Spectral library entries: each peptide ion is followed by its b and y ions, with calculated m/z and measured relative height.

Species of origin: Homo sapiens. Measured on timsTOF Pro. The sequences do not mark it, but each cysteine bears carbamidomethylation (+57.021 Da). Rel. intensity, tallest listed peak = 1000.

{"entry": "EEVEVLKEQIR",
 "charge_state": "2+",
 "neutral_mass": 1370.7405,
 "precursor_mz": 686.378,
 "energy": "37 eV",
 "x": [259.092,358.161,487.203,545.304,586.272,673.399,786.483,885.552,1014.594],
 "abundance": [1000,752,830,659,171,341,465,70,550],
 "ion": ["b2","b3","b4","y4","b5","y5","y6","y7","y8"]}

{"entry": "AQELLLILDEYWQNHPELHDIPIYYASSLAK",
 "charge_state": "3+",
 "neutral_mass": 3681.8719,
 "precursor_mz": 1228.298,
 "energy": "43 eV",
 "x": [442.230,555.314,576.335,668.398,781.482,795.930,894.566,902.462,908.978,1191.598,1229.605,1395.164],
 "abundance": [303,562,320,489,247,360,292,230,382,236,1000,466],
 "ion": ["b4","b5","y6","b6","b7","y14²⁺","b8","y8","y16²⁺","y20²⁺","b20²⁺","y23²⁺"]}

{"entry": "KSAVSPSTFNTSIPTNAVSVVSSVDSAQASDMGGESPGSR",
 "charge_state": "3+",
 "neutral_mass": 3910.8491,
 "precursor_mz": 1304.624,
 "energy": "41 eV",
 "x": [503.257,709.370,746.343,1019.516,1120.563,1296.596,1317.667,1320.679],
 "abundance": [718,1000,582,563,509,527,518,491],
 "ion": ["y5","b14²⁺","y8","b10","b11","y27²⁺","b27²⁺","b13"]}

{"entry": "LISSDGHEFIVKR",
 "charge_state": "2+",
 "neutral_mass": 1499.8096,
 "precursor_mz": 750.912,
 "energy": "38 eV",
 "x": [402.282,515.366,662.435,710.347,791.477,985.558,986.458,1099.542,1187.617,1274.649,1326.705],
 "abundance": [735,277,289,783,759,940,253,855,1000,422,301],
 "ion": ["y3","y4","y5","b7","y6","y8","b9","b10","y10","y11","b12"]}

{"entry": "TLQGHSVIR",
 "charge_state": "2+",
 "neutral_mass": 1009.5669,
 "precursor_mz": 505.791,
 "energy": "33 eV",
 "x": [387.271,474.303,611.362,668.384,723.378,796.442],
 "abundance": [725,1000,534,924,672,573],
 "ion": ["y3","y4","y5","y6","b7","y7"]}

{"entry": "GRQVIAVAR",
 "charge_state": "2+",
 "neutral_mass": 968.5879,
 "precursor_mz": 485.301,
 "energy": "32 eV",
 "x": [342.188,441.257,529.346,554.341,625.378,628.414,724.446,756.473],
 "abundance": [953,871,859,694,1000,788,494,694],
 "ion": ["b3","b4","y5","b5","b6","y6","b7","y7"]}